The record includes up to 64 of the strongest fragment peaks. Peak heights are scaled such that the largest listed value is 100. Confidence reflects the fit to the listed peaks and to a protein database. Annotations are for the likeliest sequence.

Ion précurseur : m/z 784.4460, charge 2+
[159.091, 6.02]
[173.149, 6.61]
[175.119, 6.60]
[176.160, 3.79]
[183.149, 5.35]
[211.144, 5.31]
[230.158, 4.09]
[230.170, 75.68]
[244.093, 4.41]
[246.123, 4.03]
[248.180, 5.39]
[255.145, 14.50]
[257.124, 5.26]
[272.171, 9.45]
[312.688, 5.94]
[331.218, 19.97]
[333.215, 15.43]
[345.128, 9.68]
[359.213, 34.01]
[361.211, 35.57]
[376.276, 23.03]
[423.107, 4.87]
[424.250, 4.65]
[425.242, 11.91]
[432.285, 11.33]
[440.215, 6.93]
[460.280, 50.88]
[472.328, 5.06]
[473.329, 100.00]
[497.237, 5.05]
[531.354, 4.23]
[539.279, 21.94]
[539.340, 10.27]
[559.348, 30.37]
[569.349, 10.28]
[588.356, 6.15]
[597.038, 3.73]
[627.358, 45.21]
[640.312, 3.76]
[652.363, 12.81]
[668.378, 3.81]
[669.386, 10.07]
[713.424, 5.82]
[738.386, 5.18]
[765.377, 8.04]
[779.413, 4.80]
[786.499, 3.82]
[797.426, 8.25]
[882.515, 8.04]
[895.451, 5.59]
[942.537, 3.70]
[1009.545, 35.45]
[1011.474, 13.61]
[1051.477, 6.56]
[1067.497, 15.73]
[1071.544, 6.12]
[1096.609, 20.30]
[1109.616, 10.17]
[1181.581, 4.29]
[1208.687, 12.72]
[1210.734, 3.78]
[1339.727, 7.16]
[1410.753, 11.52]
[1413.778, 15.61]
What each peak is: 175.119 = y1+ | 272.171 = y2+ | 627.358 = y6+ | 1009.545 = y10+ | 361.211 = b1+ | 460.280 = b2+ | 559.348 = b3+ | 713.424 = b5+ | 255.145 = y2-NH3+ | 333.215 = a1+ | 432.285 = a2+ | 531.354 = a3+ | 244.093 = internal-DGA | 257.124 = internal-GAQ | 440.215 = internal-PGLDG | 230.170 = intact tag
Leading candidate: (tmt)-MVVPGLDGAQVPR
Certainty: very high
Mods: a TMT 6/10/11-plex tag on the N-terminus; Chemical formula: C66[13C]4H119N18[15N]O19S; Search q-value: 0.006

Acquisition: Sample: Canis lupus familiaris. Protein digestion was performed with trypsin. Spectra were acquired on Orbitrap Fusion Lumos.